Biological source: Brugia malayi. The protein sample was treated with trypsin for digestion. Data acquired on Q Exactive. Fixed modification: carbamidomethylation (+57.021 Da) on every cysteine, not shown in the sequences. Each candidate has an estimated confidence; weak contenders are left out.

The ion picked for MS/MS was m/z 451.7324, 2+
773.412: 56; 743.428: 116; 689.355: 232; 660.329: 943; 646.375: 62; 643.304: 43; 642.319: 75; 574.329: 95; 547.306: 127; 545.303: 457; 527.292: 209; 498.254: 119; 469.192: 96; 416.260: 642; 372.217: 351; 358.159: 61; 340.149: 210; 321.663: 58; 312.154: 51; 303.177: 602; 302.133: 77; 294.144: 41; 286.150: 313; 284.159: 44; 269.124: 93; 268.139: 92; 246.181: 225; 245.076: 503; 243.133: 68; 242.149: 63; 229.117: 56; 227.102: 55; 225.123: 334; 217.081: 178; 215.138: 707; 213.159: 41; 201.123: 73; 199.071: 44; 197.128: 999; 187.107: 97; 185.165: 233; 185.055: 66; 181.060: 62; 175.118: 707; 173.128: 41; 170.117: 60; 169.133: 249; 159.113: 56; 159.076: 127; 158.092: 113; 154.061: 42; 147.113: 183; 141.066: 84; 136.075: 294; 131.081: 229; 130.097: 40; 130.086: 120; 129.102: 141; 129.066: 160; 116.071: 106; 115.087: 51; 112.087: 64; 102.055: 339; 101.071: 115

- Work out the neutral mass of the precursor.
  It comes to 901.450 Da, via (m/z − 1.00728) × 2.

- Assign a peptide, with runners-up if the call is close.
  ELDEIQR 99%

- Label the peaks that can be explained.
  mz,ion
175.118,y1
303.177,y2
416.260,y3
545.303,y4
660.329,y5
773.412,y6
243.133,b2
358.159,b3
158.092,y1-17
286.150,y2-17
527.292,y4-18
642.319,y5-18
643.304,y5-17
321.663,y5-18^2+
225.123,b2-18
340.149,b3-18
469.192,b4-18
102.055,a1
215.138,a2
201.123,internal LD-28
217.081,internal DE-28
229.117,internal LD
242.149,internal IQ
245.076,internal DE
101.071,imm. Q
112.087,imm. R-17

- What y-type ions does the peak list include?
  y1, y2, y3, y4, y5 and y6.